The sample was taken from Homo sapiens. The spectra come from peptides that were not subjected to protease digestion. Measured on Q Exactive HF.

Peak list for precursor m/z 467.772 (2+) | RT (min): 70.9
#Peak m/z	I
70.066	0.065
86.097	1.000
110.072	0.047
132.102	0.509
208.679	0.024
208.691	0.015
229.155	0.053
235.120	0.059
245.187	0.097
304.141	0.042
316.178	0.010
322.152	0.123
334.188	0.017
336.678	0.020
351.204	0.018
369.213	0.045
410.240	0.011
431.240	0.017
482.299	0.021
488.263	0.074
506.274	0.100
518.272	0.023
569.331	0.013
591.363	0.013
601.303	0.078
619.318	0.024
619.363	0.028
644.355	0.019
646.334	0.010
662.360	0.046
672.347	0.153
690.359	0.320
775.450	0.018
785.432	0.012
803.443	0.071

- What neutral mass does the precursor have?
  Using (m/z − 1.00728) × 2, the mass is 933.529 Da.

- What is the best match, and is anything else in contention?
  SPHPVTALL - 0.99

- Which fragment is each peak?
  P immonium (70.066) | L/I immonium (86.097) | H immonium (110.072) | y1 (132.102) | internal PH (235.120) | y2 (245.187) | b3-H2O (304.141) | b3 (322.152) | internal HPV (334.188) | b7-H2O++ (336.678) | internal PVTA (369.213) | internal PHPV (431.240) | internal PVTAL (482.299) | b5 (518.272) | b6 (619.318) | a7 (662.360) | b7-H2O (672.347) | b7 (690.359) | a8 (775.450) | b8-H2O (785.432) | b8 (803.443)

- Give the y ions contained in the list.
  y1 and y2.

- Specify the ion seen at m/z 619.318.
  That's b6 at m/z 619.318, in other words the first 6 residues (SPHPVT), charge 1+.

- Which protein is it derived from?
  Mucin-16 (MUC16, Q8WXI7), residues 8586 to 8594.